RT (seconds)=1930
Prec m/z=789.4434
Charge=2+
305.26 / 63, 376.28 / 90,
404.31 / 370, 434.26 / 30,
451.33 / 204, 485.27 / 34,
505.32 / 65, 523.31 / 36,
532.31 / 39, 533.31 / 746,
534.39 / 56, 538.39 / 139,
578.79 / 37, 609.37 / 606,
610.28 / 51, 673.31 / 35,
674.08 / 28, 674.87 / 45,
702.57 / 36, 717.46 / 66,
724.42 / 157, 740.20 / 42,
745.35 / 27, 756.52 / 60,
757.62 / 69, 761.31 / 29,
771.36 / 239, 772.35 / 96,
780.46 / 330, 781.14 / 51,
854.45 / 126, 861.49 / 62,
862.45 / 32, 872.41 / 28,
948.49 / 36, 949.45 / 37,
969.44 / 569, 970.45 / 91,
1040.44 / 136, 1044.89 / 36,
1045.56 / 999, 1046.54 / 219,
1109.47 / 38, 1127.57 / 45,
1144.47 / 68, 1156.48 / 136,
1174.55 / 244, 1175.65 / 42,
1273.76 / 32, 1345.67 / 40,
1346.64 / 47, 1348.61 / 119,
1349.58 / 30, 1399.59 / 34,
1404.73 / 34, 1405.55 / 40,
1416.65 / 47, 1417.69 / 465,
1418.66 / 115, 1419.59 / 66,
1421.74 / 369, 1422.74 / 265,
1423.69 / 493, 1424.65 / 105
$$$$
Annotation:
m/z 451.33: y1
m/z 538.39: y2
m/z 609.37: y3
m/z 724.42: y4
m/z 861.49: y5
m/z 948.49: y6
m/z 1045.56: y7
m/z 523.31: y7^2+
m/z 1174.55: y8
m/z 404.31: b1
m/z 533.31: b2
m/z 717.46: b4
m/z 854.45: b5
m/z 969.44: b6
m/z 1040.44: b7
m/z 1127.57: b8
m/z 434.26: y1-NH3
m/z 1109.47: b8-H2O
m/z 376.28: a1
m/z 505.32: a2
m/z 780.46: parent-H2O^2+
m/z 534.39: b2 isotope
m/z 610.28: y3 isotope
m/z 862.45: y5 isotope
m/z 970.45: b6 isotope
m/z 1046.54: y7 isotope
m/z 1175.65: y8 isotope
Ranked matches:
#1 [+304.2071]-VEPSHDASK[+304.2071] (confidence 0.99)
Chemical formula: C56[13C]14H114N14[15N]4O22; Calculated monoisotopic mass: 1576.8706 Da; Error: +1.0 ppm; Explained intensity: 61%; Bonds covered: 8 of 8; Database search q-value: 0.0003; Species: Homo sapiens; Precursor neutral mass: 1576.872 Da

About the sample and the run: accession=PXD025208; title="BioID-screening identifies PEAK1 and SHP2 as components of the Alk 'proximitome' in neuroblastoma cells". Organism: Homo sapiens. Recorded for this sample: strain: neuroblastoma cell line expressing inducible ALK-BirA*; material: cells; extract: streptavidin pull-down of biotinylated proteins. Digestion: trypsin. Tandem mass spectra were obtained on Orbitrap Fusion Lumos by means of CID fragmentation. Fragment masses are of low resolution, good to about 0.5 m/z.